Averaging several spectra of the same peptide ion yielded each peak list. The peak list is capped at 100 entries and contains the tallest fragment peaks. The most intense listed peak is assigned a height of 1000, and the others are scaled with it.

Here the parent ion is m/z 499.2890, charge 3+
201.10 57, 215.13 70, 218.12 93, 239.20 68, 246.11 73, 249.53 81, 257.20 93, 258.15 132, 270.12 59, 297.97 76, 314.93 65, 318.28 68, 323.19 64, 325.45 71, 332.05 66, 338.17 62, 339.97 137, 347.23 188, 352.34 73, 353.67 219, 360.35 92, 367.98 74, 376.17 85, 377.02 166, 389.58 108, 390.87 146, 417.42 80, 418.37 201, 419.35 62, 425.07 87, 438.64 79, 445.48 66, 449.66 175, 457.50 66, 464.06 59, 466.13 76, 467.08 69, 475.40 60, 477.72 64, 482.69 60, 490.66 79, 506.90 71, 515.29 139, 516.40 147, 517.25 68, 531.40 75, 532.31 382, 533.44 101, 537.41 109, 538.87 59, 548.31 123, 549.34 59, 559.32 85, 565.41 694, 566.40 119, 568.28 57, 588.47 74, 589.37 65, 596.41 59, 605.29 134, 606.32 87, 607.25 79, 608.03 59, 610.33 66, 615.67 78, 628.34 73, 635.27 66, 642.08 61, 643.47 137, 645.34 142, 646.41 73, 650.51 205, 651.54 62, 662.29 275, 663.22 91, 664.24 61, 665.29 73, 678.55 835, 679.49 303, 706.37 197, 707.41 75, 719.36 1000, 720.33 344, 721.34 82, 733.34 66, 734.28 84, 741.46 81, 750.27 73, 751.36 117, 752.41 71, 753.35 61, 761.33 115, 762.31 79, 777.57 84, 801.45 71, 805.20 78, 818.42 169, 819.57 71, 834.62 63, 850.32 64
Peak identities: b2+ at 270.12; b6++ at 339.97; y8++ at 360.35; b7++ at 389.58; a5+ at 537.41; y5+ at 548.31; y5+ isotope at 549.34; b5+ or y12++ at 565.41; y6+ at 605.29; y7-NH3+ at 645.34; y7-NH3+ isotope at 646.41; a6+ at 650.51; y7+ at 662.29; y7+ isotope at 663.22; b6+ at 678.55; b6+ isotope at 679.49; y8+ at 719.36; y8+ isotope at 720.33; b7+ at 777.57; y9+ at 818.42; y9+ isotope at 819.57; b8+ at 834.62
Best hit: LRPVVIVGGGGQMGR
Probability correct: 0.99
Modifications: none; Protein: T-protein (tyrA, P07023)

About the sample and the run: The sample comes from Escherichia coli. Peptides were fragmented with HCD. Fragment masses are of low resolution, good to about 0.5 m/z.